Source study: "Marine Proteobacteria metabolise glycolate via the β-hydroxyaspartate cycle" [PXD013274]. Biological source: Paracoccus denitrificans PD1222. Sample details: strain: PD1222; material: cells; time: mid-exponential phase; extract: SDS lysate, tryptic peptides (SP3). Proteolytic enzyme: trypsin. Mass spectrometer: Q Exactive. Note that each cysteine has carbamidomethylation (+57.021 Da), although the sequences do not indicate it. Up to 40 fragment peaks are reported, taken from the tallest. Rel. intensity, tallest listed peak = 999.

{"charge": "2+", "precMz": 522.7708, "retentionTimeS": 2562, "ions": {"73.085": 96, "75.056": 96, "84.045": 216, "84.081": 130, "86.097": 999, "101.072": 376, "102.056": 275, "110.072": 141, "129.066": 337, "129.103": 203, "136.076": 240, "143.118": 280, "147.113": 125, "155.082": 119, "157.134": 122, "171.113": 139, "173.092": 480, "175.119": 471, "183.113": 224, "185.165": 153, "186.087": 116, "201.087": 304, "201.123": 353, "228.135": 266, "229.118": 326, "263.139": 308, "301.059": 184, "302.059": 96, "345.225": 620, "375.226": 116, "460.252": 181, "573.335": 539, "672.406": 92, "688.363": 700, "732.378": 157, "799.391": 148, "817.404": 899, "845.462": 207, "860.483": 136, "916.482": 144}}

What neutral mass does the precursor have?
Computed: 1043.527 Da. Method: (m/z − 1.00728) × 2.

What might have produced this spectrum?
GAVEDLDGIR
Match probability: 99%
Alternatives: -

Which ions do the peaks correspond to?
86.097 is immonium L/I; 817.404 is y7+; 688.363 is y6+; 345.225 is y3+; 573.335 is y5+; 175.119 is y1+; 101.072 is a2+; 201.123 is int. VE-CO; 129.066 is b2+; 229.118 is int. VE; 143.118 is int. AV-CO; 102.056 is immonium E; 228.135 is b3+; 84.045 is immonium E-H2O; 460.252 is y4+; 799.391 is y7-H2O+; 916.482 is y8+; 171.113 is int. AV

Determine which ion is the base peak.
m/z 86.097, ion immonium L/I, the immonium ion of leucine or isoleucine.

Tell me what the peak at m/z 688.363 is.
At m/z 688.363: y6+, corresponding to the last 6 residues (DLDGIR), charge 1+.

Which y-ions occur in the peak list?
y1, y3, y4, y5, y6, y7 and y8.

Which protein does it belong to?
UDP-N-acetylmuramoyl-tripeptide--D-alanyl-D-alanine ligase (murF, A1AZK5), residues 317 to 326.